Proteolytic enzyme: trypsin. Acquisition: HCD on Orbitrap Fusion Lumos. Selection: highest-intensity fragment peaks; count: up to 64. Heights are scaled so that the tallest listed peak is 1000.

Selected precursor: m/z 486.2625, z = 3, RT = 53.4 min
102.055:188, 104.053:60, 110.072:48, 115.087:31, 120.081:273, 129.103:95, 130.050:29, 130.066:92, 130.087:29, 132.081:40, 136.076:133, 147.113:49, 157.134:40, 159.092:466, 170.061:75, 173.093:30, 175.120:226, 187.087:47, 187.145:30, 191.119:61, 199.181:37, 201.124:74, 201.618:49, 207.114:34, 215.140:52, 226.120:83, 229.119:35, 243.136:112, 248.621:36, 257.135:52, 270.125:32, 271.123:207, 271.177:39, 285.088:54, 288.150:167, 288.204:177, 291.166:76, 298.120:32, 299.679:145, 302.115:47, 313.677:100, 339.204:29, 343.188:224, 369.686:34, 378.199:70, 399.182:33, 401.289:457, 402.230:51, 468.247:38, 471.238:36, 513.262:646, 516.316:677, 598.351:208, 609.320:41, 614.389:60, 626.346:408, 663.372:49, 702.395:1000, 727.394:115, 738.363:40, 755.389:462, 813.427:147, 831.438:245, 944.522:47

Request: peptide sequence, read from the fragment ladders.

The precursor sits at m/z 486.2625 with charge 3+, so the neutral mass is 1455.766 Da.

We read the y series from the C-terminus, starting from water plus a proton (19.018):
y1 175.120: +156.102 = R
y2 288.204: +113.084 = L/I
y3 401.289: +113.085 = L/I
y4 516.316: +115.027 = D
y5 702.395: +186.079 = W
y6 831.438: +129.043 = E
y7 944.522: +113.084 = L/I
What is left from the last y ion to MH+: 512.25 = an unresolved gap

b ions: N-terminus first, starting mass one proton (1.007):
b2 288.150: +287.143 = a gap that fits M + R, or T + W (order open)
b4 513.262: +225.112 = a gap that fits P + Q (order open)
b5 626.346: +113.084 = L/I
b6 755.389: +129.043 = E

Together the steps give (287.143 Da)(225.112 Da)LEWDLLR, with each open stretch written as its mass. L is written for L/I.

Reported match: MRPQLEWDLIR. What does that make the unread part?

MR weighs 287.142, for the gap of 287.143.
PQ weighs 225.111, for the gap of 225.112.
Whole peptide: calculated 1455.766 Da, measured 1455.766.

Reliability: 99%
Marked peaks:
* 175.120 = y1
* 288.204 = y2
* 401.289 = y3
* 516.316 = y4
* 702.395 = y5
* 831.438 = y6
* 944.522 = y7
* 663.372 = y10²⁺
* 288.150 = b2
* 513.262 = b4
* 257.135 = b4²⁺
* 626.346 = b5
* 313.677 = b5²⁺
* 755.389 = b6
* 378.199 = b6²⁺
* 471.238 = b7²⁺
* 271.177 = y2-NH3
* 343.188 = y5-NH3²⁺
* 813.427 = y6-H2O
* 271.123 = b2-NH3
* 248.621 = b4-NH3²⁺
* 609.320 = b5-NH3
* 738.363 = b6-NH3
* 369.686 = b6-NH3²⁺
* 598.351 = a5
* 727.394 = a6
* 201.124 = int(DL-CO)
* 215.140 = int(LE-CO)
* 226.120 = int(PQ)
* 229.119 = int(DL)
* 243.136 = int(LE)
* 302.115 = int(WD)
* 339.204 = int(PQL)
* 468.247 = int(PQLE)
* 102.055 = imm. E
* 104.053 = imm. M
* 159.092 = imm. W